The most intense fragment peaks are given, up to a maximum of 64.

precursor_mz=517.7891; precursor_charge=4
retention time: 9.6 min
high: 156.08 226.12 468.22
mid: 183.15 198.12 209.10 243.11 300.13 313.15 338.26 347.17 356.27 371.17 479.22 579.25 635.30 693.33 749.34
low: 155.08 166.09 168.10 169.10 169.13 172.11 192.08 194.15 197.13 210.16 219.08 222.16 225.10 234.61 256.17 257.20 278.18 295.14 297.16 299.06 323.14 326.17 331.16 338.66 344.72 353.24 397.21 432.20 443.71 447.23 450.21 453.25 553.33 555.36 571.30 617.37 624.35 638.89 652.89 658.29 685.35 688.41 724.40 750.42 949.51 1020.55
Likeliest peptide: KKVPVEAKAGAPGAAPQPAGSH [90%]
Modified residues: none
Formula: C91H150N28O27
Monoisotopic mass: 2067.1225 Da
Error: +2.3 ppm
Matched intensity: 63%
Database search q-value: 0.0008
Protein match: Cytochrome ubiquinol oxidase subunit I (NITMOv2_3643, A0A0K2GGF2)
Species: Nitrospira moscoviensis
Measured neutral mass: 2067.127 Da
Peak annotations: [(155.08, "internal PG"), (156.08, "y1"), (169.10, "internal AP"), (169.13, "internal VP-28"), (197.13, "internal VP"), (198.12, "internal PQ-28"), (225.10, "y2-18"), (226.12, "internal PQ"), (234.61, "y5^2+"), (243.11, "y2"), (257.20, "b2"), (297.16, "internal APQ"), (300.13, "y3"), (313.15, "internal PAGS"), (326.17, "internal PVE"), (338.26, "b3-18"), (338.66, "y7-17^2+"), (347.17, "y7^2+"), (356.27, "b3"), (371.17, "y4"), (397.21, "internal PVEA"), (450.21, "y5-18"), (468.22, "y5"), (579.25, "y6-17"), (617.37, "b13^2+"), (652.89, "b14^2+"), (688.41, "b15^2+"), (693.33, "y7")]

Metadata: The sample material stems from Nitrospira moscoviensis. Experimental condition: strain: M-1; genome: NZ_CP011801.1; material: cells; medium: NOB mineral salts medium with nitrite; setting: membrane bioreactor, steady state; extract: membrane protein fraction (DDM solubilised). Enzymatic digestion was performed using chymotrypsin. Spectrometer: Q Exactive.